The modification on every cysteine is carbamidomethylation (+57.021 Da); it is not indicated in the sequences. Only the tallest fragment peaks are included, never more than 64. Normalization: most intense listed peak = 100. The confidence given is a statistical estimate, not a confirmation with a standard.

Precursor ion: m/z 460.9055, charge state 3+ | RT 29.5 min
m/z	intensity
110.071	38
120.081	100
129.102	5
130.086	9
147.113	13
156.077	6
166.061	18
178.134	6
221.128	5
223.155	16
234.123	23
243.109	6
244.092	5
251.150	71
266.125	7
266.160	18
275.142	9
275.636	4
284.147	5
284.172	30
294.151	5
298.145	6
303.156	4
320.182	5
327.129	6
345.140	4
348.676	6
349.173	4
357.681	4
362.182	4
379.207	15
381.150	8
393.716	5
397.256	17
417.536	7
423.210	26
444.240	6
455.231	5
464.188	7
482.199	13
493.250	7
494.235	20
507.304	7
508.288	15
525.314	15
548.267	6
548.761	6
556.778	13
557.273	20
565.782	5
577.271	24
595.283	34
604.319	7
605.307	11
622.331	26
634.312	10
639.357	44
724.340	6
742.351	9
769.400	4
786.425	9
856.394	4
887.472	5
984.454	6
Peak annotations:
- 110.071: H immonium
- 120.081: F immonium
- 129.102: y1-H2O
- 130.086: y1-NH3
- 147.113: y1
- 223.155: a2
- 243.109: internal NQ
- 244.092: internal QD
- 251.150: b2
- 266.125: internal HQ
- 266.160: y2-H2O
- 284.172: y2
- 298.145: b5++
- 320.182: y5++
- 327.129: internal QDT-H2O
- 345.140: internal QDT
- 362.182: b3-NH3
- 379.207: b3
- 381.150: internal HQD
- 393.716: y6++
- 397.256: y3
- 423.210: y10+++
- 444.240: y7++
- 455.231: precursor-NH3+++
- 482.199: internal HQDT
- 493.250: internal NQLH
- 494.235: b4
- 507.304: y4-H2O
- 508.288: y4-NH3
- 525.314: y4
- 556.778: y9-H2O++
- 557.273: y9-NH3++
- 565.782: y9++
- 577.271: b5-H2O
- 595.283: b5
- 622.331: y5-NH3
- 634.312: y10++
- 639.357: y5
- 724.340: b6-H2O
- 742.351: b6
- 769.400: y6-NH3
- 786.425: y6
- 856.394: b7
- 887.472: y7
- 984.454: b8
Peptide matches:
1. LHQDTFNQLHK [confident, 99%]
PTMs: none | Molecular formula: C61H93N19O18 | Monoisotopic mass: 1379.6946 Da | Precursor mass error: +0.1 ppm | Share of listed intensity explained: 84% | Protein match: Beta-galactosidase-1-like protein 3 (GLB1L3, Q8NCI6) | Position in protein: 280-290 | Taxon: Homo sapiens

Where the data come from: The sample was prepared from Homo sapiens. Proteolysis: trypsin. Fragmentation used: HCD.